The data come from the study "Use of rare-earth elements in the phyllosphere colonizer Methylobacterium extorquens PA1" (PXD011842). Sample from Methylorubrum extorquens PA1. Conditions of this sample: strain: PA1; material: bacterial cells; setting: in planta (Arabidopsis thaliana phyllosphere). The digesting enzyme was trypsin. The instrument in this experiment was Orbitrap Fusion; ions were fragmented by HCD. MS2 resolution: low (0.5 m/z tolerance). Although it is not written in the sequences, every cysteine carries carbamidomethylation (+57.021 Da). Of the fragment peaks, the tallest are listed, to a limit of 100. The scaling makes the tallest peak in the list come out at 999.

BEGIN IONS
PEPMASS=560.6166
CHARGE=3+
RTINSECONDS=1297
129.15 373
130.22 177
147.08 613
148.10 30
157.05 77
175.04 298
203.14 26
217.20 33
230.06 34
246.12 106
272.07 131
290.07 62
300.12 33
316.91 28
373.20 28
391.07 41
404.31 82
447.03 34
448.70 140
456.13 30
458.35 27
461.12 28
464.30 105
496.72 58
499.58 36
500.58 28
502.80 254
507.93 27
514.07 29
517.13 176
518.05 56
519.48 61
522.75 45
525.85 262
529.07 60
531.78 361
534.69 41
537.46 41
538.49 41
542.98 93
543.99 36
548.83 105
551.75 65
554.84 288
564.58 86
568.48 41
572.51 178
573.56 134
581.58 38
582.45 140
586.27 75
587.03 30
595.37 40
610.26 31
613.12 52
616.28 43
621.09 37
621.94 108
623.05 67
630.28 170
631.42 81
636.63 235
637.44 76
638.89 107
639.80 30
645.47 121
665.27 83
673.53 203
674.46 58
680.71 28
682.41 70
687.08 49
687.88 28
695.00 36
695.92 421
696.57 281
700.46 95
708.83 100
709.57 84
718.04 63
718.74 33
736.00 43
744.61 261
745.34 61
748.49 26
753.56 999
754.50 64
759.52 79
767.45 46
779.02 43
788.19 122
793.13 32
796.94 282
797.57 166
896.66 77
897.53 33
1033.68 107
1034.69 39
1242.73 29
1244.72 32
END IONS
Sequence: SSDTQQHHELLSAVK (99%)
Modified residues: none
Molecular formula: C70H114N22O26
Monoisotopic mass: 1678.8275 Da
Explained intensity: 59%
Cleavages seen: 13 of 14
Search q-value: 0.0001
Source protein: Uncharacterized protein (BK022_04905, A0A1S1PA94)
Organism: Methylorubrum extorquens
Order not fixed by the main ion series: none
Peak assignments:
129.15  y1-H2O
147.08  y1
157.05  b2-H2O
175.04  b2
246.12  y2
272.07  b3-H2O
290.07  b3
391.07  b4
404.31  y4
448.70  y8^2
461.12  b8^2
464.30  y12^3
502.80  y13^3
517.13  y5 or y9^2
525.85  b9^2
531.78  y14^3
554.84  precursor-H2O^3
582.45  b10^2
630.28  y6
631.42  y6 M+1
638.89  b11^2
645.47  y11^2
673.53  b12-H2O^2
682.41  b12^2
695.92  y12^2
708.83  b13-H2O^2
753.56  y13^2
759.52  y7
796.94  y14^2
1033.68  y9
1034.69  y9 M+1